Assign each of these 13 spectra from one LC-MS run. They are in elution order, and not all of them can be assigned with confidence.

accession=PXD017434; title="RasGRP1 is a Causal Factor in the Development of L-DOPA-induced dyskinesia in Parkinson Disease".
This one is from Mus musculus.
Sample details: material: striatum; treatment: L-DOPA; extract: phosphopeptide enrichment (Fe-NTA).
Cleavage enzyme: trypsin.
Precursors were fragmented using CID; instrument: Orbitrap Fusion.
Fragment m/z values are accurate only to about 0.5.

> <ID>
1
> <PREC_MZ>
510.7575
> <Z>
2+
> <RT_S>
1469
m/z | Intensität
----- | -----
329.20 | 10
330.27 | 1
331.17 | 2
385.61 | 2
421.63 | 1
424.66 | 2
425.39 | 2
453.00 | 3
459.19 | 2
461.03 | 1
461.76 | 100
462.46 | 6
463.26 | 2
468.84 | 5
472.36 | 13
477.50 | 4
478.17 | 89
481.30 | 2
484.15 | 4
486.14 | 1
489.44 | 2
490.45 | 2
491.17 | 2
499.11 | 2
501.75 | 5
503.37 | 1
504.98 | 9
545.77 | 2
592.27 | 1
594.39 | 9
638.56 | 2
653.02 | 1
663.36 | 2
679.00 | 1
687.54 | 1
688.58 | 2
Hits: {"[Acetyl]-MLAANM[Oxidation]RR": 0.35}
Matched peaks: 478.17 -> y(3); 501.75 -> precursor-H2O(2+)

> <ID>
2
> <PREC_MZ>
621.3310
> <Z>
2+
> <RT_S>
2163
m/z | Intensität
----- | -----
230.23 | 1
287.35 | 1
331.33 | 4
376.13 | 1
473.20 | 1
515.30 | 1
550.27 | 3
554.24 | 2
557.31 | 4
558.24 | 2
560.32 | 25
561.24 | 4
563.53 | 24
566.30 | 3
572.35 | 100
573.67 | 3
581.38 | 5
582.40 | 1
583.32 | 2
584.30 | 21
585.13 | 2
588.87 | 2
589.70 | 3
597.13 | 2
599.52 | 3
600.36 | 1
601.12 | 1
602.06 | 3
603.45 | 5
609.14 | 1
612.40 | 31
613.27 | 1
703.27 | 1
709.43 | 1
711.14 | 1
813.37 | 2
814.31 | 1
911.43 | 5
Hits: {"[TMT6plex]-TPSS[Phospho]PSK[TMT6plex]": 0.60, "[TMT6plex]-TPSSPS[Phospho]K[TMT6plex]": 0.05}
Matched peaks under the best match: 331.33 -> b(1); 560.32 -> y(3); 561.24 -> y(3) iso1; 572.35 -> precursor-H3PO4(2+); 584.30 -> b(4)-H3PO4; 585.13 -> b(4)-H3PO4 iso1; 612.40 -> precursor-H2O(2+); 813.37 -> y(6)-H3PO4; 814.31 -> y(6)-H3PO4 iso1; 911.43 -> y(6)

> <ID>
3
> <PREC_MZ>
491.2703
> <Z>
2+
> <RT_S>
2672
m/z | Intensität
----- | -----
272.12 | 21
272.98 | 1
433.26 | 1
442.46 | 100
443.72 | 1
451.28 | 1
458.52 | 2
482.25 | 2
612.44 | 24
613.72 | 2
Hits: unknown

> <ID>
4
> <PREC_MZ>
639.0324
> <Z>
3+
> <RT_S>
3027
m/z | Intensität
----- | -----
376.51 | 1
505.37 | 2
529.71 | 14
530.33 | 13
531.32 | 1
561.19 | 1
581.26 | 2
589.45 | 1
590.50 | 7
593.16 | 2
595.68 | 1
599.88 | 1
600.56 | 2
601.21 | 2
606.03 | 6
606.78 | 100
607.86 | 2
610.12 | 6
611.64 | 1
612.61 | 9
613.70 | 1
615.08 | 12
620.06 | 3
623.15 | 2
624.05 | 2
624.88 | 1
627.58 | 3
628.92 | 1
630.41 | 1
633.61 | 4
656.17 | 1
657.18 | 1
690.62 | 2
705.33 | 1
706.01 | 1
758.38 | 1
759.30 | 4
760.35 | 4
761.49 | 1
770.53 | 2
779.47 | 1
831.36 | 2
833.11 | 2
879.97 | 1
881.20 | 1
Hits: {"[TMT6plex]-DVSC[Carbamidomethyl]PIRQVPTGK[TMT6plex]": 0.20, "[TMT6plex]-K[TMT6plex]ATC[Carbamidomethyl]HAPGQEK[TMT6plex] at M+1": 0.10}
Matched peaks under the best match: 529.71 -> b(7)(2+); 612.61 -> y(9)(2+); 760.35 -> a(5)

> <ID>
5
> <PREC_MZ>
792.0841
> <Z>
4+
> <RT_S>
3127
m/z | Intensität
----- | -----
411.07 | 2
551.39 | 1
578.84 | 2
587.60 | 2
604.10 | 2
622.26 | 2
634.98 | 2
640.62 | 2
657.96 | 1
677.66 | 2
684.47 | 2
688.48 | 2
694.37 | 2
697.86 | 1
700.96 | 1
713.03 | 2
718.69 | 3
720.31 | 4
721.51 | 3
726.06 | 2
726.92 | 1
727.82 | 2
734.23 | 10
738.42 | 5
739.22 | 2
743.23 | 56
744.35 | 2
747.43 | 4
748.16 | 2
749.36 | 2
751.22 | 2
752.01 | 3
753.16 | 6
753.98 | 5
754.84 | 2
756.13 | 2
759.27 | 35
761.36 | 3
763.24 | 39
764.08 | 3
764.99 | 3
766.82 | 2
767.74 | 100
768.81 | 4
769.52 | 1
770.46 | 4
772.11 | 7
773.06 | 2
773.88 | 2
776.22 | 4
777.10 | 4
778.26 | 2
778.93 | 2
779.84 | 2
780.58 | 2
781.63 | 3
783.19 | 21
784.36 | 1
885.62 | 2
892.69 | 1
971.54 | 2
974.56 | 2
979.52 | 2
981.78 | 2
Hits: unassigned

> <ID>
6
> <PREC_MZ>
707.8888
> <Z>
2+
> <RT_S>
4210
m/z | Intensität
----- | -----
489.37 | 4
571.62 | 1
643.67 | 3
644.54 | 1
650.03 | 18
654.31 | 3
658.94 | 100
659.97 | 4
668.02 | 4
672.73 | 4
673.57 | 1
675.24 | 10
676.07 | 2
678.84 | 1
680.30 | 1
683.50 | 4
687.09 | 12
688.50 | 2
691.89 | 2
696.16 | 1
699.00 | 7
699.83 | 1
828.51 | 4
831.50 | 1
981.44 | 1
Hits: no confident match

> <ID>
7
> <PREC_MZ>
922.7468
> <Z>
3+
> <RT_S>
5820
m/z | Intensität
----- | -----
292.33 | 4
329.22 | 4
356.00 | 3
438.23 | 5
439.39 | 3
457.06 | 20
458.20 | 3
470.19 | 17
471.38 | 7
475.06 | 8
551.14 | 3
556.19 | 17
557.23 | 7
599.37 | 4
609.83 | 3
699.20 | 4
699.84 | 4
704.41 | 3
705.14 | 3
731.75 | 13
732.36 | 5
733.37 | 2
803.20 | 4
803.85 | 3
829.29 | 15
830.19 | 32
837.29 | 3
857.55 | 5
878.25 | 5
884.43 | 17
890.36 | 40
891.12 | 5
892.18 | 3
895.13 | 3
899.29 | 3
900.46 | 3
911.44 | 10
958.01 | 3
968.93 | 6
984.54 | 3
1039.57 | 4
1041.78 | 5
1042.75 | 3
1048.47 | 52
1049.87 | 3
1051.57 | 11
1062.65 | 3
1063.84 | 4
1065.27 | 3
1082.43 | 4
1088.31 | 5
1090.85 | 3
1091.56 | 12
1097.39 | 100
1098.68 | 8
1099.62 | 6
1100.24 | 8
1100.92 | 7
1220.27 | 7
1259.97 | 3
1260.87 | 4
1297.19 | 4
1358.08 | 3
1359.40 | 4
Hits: unassigned

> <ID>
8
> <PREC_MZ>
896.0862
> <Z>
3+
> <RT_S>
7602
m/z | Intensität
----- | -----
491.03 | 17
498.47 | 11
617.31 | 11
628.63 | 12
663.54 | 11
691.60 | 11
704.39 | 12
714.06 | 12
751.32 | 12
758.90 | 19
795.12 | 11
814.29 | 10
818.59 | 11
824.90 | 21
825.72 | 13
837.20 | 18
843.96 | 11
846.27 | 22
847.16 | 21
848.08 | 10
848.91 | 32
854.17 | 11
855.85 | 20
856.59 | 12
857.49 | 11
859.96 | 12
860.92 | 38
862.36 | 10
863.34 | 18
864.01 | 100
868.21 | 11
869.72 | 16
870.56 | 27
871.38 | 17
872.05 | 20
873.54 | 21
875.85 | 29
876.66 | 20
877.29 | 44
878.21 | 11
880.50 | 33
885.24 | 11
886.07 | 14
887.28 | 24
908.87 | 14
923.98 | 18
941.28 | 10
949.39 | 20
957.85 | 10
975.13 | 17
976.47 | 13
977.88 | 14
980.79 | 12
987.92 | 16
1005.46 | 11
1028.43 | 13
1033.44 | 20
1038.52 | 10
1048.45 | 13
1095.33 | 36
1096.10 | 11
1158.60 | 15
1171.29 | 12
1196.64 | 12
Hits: {"[TMT6plex]-TS[Phospho]PMSHSFANFHYPGVQNLSR": 0.30}
Matched peaks: 617.31 -> y(5); 758.90 -> b(11)(2+); 859.96 -> b(13)-H3PO4(2+) or y(15)-H2O(2+); 870.56 -> y(8); 871.38 -> y(8) iso1; 908.87 -> b(13)(2+) or b(14)-H3PO4(2+); 1033.44 -> y(9); 1095.33 -> y(19)(2+)

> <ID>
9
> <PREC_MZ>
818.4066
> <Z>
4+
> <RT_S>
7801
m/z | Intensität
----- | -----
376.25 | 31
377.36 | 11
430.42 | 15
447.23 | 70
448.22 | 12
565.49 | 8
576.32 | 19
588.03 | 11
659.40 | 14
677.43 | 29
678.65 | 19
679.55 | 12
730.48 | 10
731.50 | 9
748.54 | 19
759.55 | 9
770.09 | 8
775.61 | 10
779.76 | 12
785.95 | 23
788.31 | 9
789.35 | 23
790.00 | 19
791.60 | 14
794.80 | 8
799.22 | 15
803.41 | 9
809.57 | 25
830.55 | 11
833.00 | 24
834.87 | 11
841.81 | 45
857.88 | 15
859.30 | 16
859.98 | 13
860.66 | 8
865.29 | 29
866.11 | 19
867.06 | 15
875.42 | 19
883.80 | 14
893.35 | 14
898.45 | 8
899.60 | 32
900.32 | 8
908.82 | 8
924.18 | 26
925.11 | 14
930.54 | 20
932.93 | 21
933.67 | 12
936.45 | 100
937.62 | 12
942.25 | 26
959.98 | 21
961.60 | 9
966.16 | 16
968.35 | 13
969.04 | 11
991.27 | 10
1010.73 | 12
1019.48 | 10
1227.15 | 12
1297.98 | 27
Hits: unassigned

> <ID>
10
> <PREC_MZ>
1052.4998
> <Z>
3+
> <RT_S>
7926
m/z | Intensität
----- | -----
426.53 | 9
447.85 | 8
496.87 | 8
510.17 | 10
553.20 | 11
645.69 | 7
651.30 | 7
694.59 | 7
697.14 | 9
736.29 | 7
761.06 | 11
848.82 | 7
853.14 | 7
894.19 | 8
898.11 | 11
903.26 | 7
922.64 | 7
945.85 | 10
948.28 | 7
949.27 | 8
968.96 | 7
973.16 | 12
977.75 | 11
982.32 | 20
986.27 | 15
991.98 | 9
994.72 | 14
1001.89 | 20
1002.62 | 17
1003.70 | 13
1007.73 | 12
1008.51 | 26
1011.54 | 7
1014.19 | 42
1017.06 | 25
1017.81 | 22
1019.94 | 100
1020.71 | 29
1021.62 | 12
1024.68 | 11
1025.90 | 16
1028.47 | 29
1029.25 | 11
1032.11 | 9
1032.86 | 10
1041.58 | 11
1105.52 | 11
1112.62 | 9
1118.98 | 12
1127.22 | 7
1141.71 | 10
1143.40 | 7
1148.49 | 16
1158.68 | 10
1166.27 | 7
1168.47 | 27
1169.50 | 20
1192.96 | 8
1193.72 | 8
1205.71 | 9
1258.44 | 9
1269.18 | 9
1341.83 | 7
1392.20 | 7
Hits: {"[TMT6plex]-RWSLASLPSSGYGTNT[Phospho]PSSTVSSSSSSR": 0.30, "[TMT6plex]-RWS[Phospho]LASLPSSGYGTNTPSSTVSSSSSSR": 0.05, "[TMT6plex]-RWSLAS[Phospho]LPSSGYGTNTPSSTVSSSSSSR": 0.05}
Matched peaks under the best match: 697.14 -> y(7); 994.72 -> b(16)(2+); 1008.51 -> y(20)(2+); 1019.94 -> precursor-H3PO4(3+); 1143.40 -> y(24)-H3PO4(2+); 1168.47 -> y(12); 1169.50 -> y(12) iso1

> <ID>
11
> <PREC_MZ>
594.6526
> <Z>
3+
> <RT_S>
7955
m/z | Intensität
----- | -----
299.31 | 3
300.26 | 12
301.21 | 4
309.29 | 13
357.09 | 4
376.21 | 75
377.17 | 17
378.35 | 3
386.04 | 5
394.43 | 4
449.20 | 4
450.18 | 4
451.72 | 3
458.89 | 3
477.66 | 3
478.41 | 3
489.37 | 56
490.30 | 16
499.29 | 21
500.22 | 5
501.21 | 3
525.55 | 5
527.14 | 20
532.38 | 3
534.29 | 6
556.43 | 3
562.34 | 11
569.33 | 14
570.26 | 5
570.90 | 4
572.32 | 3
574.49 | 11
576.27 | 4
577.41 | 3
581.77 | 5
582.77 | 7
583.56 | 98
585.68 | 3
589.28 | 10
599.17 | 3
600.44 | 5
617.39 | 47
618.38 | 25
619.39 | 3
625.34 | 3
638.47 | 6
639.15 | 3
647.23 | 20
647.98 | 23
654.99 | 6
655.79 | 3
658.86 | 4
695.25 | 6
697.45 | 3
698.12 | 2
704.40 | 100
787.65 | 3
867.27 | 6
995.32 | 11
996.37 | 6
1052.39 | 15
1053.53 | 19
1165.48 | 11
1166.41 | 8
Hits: none found

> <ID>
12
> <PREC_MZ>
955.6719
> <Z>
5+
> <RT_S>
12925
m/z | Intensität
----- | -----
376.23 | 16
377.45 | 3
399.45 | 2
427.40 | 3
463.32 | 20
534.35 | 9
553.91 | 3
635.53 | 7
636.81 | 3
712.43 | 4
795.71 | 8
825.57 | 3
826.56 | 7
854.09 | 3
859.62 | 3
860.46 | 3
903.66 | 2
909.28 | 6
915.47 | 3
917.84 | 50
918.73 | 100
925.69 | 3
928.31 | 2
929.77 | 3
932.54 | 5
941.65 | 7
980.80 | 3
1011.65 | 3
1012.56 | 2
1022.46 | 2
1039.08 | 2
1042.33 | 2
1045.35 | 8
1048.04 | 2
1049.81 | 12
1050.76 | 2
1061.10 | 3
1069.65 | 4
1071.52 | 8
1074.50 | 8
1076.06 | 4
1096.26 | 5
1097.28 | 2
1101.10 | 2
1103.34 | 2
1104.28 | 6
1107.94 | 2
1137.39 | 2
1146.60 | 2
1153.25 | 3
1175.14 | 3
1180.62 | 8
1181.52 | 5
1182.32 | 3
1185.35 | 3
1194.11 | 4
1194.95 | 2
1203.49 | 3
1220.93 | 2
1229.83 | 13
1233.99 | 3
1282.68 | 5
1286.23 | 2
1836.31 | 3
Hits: no reliable match

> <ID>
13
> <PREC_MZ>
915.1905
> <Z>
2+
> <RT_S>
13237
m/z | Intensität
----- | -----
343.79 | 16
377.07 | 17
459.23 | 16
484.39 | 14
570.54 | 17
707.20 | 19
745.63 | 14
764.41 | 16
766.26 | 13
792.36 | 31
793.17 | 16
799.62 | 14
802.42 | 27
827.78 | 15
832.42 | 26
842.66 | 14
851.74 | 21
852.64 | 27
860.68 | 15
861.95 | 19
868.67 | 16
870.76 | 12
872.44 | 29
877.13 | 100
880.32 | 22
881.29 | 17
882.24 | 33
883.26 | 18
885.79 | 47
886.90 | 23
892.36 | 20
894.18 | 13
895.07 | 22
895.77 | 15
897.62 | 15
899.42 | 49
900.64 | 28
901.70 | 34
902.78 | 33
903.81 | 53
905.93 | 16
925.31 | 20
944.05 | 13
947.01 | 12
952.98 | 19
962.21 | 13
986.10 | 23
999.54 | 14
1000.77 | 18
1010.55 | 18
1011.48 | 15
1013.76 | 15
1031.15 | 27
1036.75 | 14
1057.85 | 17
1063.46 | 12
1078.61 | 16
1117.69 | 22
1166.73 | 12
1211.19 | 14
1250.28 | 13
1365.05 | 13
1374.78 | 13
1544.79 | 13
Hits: no reliable match